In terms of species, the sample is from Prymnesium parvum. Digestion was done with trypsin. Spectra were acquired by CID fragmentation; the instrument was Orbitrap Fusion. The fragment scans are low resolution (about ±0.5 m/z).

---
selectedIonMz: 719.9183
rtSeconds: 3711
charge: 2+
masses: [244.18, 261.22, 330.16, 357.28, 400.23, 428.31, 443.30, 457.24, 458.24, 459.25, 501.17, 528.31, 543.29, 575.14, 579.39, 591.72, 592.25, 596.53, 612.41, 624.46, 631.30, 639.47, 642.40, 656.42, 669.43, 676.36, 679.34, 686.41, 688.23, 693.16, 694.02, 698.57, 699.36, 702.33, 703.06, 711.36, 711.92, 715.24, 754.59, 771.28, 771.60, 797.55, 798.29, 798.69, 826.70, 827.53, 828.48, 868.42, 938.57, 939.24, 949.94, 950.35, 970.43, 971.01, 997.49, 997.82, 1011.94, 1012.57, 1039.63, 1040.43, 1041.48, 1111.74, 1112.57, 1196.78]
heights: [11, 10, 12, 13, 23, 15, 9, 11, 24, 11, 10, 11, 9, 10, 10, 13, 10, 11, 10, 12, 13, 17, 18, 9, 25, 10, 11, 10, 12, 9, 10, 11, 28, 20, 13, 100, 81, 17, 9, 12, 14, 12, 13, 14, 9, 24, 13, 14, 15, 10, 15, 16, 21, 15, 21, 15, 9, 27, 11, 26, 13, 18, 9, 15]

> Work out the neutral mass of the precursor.
1437.822 Da, which is the difference m/z − 1.00728 multiplied by 2.

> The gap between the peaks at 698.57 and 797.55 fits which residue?
The separation is 98.98, consistent with valine (V) at residue mass 99.07.

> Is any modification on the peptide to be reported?
None.

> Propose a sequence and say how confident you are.
* VGTAVDVVGLAGRPK: 0.99

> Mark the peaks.
  244.18 y(2)
  400.23 y(3)
  457.24 y(4)
  528.31 y(5)
  698.57 y(7)
  797.55 y(8)
  428.31 b(5)
  543.29 b(6)
  642.40 b(7)
  798.29 b(9)
  1039.63 b(12)
  624.46 b(7)-18 or y(6)-17
  711.36 p-18^2

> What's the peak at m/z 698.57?
m/z 698.57 is assigned as y(7), that is, the last 7 residues (GLAGRPK), charge 1+.

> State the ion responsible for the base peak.
The peak at m/z 711.36 comes from p-18^2, that is, the whole peptide after loss of water.

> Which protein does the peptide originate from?
26S proteasome non-ATPase regulatory subunit 2 homolog (AB1Y20_005134, A0AB34J3F8), residues 848 to 862.